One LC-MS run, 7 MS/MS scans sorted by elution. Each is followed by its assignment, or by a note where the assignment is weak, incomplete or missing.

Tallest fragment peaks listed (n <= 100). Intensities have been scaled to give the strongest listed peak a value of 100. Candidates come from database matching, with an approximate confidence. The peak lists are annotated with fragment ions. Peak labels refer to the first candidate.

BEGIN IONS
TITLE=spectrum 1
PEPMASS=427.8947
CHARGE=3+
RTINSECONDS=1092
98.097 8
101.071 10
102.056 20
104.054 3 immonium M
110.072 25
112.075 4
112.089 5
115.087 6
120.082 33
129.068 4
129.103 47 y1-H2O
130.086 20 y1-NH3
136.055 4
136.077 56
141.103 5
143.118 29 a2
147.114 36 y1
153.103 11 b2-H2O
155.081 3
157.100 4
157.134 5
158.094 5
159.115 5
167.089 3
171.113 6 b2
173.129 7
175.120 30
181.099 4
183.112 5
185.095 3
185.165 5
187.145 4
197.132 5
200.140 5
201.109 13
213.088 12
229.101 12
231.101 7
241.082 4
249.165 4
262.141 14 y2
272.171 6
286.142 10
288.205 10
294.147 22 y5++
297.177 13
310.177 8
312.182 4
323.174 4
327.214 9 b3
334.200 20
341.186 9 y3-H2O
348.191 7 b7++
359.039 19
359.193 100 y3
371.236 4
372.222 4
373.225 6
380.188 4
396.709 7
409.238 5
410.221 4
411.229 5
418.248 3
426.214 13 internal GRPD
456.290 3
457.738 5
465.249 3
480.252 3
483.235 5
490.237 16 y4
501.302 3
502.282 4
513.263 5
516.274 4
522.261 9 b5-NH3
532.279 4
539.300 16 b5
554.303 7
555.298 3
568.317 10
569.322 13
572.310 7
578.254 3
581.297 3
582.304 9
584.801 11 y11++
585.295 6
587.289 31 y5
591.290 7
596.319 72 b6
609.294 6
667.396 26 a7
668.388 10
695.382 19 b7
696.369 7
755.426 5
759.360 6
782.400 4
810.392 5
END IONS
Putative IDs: {"LGRPDGVPMPDK": "99%"}
Chemical formula: C55H92N16O17S | Theoretical neutral mass: 1280.6547 Da | Measured neutral mass: 1280.662 Da

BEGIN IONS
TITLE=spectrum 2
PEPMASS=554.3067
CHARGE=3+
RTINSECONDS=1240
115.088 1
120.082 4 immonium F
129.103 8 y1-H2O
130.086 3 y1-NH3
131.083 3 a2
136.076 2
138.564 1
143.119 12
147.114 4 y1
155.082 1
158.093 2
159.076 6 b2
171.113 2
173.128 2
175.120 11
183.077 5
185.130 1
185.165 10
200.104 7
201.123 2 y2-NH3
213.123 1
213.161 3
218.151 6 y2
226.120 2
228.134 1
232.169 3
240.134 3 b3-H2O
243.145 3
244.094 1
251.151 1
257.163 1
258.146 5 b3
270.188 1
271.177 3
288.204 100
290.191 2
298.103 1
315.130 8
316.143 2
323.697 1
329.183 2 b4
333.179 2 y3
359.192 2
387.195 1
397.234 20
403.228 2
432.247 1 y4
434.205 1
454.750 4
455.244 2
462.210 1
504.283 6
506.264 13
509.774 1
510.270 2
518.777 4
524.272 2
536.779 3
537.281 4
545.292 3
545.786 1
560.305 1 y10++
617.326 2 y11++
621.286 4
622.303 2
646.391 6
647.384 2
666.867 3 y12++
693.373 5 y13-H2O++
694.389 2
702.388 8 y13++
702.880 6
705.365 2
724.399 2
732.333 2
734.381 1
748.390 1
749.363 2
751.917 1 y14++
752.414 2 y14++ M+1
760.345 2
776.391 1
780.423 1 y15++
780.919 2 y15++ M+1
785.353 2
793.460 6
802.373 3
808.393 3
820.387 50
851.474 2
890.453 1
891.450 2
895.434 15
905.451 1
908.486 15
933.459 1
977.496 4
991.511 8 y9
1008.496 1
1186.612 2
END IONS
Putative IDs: {"TGVAVNKPAE[+14.0157]FTVDAK": "20%", "TGVAVNK[+14.0157]PAEFTVDAK": "15%", "something else": "65%"}
Same sequence; the site is what is uncertain.
Measured neutral mass: 1659.898 Da

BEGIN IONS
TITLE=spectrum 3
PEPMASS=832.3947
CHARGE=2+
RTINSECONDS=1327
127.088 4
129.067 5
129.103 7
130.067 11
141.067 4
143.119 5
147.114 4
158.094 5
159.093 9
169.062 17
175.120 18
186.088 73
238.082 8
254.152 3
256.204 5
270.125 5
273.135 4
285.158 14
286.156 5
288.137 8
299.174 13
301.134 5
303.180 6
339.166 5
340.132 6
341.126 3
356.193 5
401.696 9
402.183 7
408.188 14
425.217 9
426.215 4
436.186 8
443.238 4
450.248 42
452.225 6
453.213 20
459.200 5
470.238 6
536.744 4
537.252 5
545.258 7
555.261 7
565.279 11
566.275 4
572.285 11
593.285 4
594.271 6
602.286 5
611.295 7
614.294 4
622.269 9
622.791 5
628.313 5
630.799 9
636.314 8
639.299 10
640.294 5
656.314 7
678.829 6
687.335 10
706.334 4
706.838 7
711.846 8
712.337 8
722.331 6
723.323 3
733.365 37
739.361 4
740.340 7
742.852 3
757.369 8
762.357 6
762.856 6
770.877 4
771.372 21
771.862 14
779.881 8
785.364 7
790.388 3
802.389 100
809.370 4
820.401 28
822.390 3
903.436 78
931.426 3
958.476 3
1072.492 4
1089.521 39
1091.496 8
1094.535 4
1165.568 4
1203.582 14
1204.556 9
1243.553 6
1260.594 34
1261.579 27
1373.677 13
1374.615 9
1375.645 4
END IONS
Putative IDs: not identified
Measured neutral mass: 1662.775 Da

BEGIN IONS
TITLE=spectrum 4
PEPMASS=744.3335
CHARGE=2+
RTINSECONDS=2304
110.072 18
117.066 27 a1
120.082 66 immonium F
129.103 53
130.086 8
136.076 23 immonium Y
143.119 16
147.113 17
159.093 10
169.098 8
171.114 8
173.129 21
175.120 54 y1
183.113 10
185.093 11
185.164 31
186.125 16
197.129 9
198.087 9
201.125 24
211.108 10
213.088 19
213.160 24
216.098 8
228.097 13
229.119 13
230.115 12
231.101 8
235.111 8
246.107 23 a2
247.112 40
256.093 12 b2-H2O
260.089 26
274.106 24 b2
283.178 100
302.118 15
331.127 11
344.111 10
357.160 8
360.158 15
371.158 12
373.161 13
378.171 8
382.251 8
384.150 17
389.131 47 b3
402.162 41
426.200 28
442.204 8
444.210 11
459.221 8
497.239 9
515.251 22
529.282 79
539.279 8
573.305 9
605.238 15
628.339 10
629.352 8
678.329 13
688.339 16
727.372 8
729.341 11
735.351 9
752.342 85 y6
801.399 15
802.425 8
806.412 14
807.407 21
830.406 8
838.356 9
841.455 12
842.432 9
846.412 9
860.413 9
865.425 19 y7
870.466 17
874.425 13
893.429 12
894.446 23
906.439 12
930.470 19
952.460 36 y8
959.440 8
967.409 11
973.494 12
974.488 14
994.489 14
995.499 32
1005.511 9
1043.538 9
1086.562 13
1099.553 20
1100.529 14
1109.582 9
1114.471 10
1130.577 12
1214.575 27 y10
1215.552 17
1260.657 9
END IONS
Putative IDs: {"[+57.0215]-SEDFSLPAYMDR": "65%", "SE[+57.0215]DFSLPAYMDR": "10%", "something else": "25%"}
Same sequence; the site is what is uncertain.
Measured neutral mass: 1486.652 Da

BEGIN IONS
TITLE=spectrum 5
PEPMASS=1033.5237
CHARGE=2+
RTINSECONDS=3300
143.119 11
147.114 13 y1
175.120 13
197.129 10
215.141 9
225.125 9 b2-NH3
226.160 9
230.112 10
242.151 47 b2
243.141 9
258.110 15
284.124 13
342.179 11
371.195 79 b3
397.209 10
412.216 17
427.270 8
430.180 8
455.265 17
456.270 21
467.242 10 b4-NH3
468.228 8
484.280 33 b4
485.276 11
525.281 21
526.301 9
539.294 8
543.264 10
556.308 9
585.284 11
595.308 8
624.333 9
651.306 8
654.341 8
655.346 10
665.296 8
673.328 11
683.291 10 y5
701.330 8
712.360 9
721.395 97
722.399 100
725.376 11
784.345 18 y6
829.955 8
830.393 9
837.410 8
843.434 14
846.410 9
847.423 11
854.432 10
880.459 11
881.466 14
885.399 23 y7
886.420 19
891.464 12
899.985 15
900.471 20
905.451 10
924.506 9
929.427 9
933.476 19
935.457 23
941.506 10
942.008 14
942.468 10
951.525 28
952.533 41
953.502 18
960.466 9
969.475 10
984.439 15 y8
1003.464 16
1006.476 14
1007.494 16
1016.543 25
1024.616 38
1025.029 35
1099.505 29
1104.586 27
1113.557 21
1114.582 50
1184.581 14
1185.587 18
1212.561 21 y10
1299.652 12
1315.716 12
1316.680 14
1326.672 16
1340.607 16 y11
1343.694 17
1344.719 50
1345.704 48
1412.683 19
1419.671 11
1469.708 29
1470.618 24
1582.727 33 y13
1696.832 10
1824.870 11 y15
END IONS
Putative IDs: {"IQEIIEQLDVTTS[+27.9949]EYEK": "50%", "IQEIIEQLDVTTSEYEK[+27.9949]": "35%", "something else": "15%"}
Same sequence; the site is what is uncertain.
Measured neutral mass: 2065.033 Da

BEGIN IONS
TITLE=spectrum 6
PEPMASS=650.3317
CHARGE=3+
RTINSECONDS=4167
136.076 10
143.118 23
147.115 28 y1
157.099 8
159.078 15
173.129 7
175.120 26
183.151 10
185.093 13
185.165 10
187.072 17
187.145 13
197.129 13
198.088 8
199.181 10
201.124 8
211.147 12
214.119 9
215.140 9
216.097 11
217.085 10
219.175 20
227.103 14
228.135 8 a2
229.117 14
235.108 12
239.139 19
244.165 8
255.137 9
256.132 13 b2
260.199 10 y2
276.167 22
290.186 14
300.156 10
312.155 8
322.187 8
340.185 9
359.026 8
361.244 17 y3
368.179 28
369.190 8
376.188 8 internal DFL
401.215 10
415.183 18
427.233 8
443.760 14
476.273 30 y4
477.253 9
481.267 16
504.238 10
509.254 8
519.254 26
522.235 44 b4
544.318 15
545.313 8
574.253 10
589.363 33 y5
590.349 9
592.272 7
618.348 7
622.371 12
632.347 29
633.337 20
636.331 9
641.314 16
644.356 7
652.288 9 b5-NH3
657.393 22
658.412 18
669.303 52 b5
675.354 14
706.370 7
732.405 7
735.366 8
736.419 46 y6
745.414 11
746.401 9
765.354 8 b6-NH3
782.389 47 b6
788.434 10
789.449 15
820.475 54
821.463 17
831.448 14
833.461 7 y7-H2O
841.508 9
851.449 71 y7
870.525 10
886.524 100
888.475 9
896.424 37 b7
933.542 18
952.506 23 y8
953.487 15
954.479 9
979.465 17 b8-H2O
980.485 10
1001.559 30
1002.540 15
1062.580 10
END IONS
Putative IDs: {"[+27.9949]-LNEHFLNTTDFLDTIK": "85%", "something else": "15%"}
Chemical formula: C88H133N21O29 | Theoretical neutral mass: 1947.9578 Da | Measured neutral mass: 1947.973 Da

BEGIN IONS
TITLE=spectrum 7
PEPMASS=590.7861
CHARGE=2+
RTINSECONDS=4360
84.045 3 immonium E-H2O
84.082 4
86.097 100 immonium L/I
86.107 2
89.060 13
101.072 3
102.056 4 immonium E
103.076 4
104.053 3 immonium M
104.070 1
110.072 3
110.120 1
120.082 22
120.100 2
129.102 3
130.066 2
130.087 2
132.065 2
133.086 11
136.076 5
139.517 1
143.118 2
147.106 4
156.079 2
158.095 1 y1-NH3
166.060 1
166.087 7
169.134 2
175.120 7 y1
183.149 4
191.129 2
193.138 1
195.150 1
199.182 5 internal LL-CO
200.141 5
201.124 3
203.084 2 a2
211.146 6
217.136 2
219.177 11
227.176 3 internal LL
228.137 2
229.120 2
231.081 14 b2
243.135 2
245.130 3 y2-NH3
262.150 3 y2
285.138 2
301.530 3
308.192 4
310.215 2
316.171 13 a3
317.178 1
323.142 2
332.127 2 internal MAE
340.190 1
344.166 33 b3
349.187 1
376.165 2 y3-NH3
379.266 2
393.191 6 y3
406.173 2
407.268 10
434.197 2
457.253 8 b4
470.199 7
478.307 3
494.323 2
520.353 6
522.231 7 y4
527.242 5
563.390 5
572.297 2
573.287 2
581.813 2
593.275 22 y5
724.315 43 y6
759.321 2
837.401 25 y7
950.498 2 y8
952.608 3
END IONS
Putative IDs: {"[+27.9949]-MALLMAEMSR": "85%", "something else": "15%"}
Chemical formula: C48H85N13O15S3 | Theoretical neutral mass: 1179.5450 Da | Measured neutral mass: 1179.558 Da

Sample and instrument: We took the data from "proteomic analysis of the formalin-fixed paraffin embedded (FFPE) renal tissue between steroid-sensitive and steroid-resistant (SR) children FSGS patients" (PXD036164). The material is from Homo sapiens. FFPE sections deparaffinized (xylene, ethanol series), lysed/reduced/alkylated at 99°C, trypsin digested, C18 desalted; EASY-nLC 1200 C18 75 min gradient on Q Exactive HF-X, DDA, HCD. Experimental condition: material: kidney biopsy, formalin-fixed paraffin-embedded; clinical group: focal segmental glomerulosclerosis (children). Protease: trypsin. Ion dissociation was performed by HCD.